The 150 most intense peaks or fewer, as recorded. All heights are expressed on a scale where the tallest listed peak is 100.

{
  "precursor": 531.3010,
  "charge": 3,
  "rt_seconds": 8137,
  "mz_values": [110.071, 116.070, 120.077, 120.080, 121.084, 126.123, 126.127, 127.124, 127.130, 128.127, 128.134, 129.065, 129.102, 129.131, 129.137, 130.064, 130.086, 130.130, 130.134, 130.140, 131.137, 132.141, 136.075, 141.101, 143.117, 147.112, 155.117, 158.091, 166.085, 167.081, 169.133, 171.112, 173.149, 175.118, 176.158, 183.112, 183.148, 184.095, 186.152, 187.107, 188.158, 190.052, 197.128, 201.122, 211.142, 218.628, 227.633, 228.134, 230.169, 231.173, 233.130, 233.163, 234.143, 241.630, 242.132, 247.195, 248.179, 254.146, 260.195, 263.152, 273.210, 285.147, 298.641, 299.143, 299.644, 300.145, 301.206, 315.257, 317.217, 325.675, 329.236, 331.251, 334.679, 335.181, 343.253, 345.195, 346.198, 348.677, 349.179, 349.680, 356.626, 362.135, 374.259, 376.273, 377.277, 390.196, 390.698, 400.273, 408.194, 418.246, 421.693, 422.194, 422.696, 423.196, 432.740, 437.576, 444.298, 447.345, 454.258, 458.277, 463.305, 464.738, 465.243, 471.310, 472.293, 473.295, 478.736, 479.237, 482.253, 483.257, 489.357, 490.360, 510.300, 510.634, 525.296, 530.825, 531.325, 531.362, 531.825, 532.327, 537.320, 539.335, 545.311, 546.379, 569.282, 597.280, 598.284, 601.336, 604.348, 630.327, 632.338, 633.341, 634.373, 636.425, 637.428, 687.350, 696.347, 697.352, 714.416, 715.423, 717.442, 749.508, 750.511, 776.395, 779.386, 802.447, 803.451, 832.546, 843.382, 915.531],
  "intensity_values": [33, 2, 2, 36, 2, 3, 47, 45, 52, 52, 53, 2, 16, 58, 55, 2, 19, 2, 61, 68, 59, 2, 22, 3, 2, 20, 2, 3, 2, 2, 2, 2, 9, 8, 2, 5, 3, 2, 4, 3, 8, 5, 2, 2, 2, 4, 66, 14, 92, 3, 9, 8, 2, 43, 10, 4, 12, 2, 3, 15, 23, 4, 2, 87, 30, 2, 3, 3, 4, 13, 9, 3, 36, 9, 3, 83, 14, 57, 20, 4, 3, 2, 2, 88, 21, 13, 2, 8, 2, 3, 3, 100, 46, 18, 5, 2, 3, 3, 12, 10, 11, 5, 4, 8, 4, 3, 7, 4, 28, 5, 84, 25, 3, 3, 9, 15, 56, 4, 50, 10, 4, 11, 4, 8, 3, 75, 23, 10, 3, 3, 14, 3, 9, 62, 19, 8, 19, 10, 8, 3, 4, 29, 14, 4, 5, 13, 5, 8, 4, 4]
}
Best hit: [TMT6plex]-DHDVM[Oxidation]LFLK[TMT6plex]
Confidence: 99%
Other possibilities: none close
Mods: a TMT 6/10/11-plex tag on the N-terminus, oxidation on M5 and a TMT 6/10/11-plex tag on K9
Molecular formula: C67[13C]8H120N14[15N]2O19S
Calculated monoisotopic mass: 1590.8845 Da
Share of listed intensity explained: 70%
Labelled peaks:
- y1, 376.273
- y2, 489.357
- y3, 636.425
- y4, 749.508
- b1, 345.195
- b2, 482.253
- b2(2+), 241.630
- b3, 597.280
- b3(2+), 299.143
- b4, 696.347
- b4(2+), 348.677
- b5, 843.382
- b5(2+), 422.194
- b6(2+), 478.736
- y5-CH4SO, 832.546
- b5-CH4SO, 779.386
- a2, 454.258
- a3, 569.282
- precursor-H2O(3+), 525.296
- int(DVM[Oxidation]), 362.135
- int(M[Oxidation]LF), 408.194
- H immonium, 110.071
- F immonium, 120.080
- cleaved tag, 230.169
- reporter ion, 126.123
- reporter ion, 126.127
- reporter ion, 127.124
- reporter ion, 127.130
- reporter ion, 128.127
- reporter ion, 128.134
- reporter ion, 129.131
- reporter ion, 129.137
- reporter ion, 130.130
- reporter ion, 130.134
- reporter ion, 130.140
- reporter ion, 131.137
- F immonium+i, 121.084
- reporter ion+i, 132.141
- cleaved tag+i, 231.173
- b2(2+)+i, 242.132
- b3(2+)+i, 299.644
- b3(2+)+2i, 300.145
- b1+i, 346.198
- b4(2+)+i, 349.179
- b4(2+)+2i, 349.680
- y1+i, 377.277
- b5(2+)+i, 422.696
- b5(2+)+2i, 423.196
- b6(2+)+i, 479.237
- b2+i, 483.257
- y2+i, 490.360
- b3+i, 598.284
- y3+i, 637.428
- b4+i, 697.352
- y4+i, 750.511

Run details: Species listed for the study: Mus musculus and Rattus norvegicus. Proteins digested with trypsin, TMT 10-plex labelled, pooled, high-pH RP fractionated; biotinylated (formerly S-nitrosated) peptides enriched by avidin affinity; nano-LC C18 on Orbitrap, data-dependent CID MS/MS. Protease used: trypsin. Analysis was carried out on Q Exactive HF.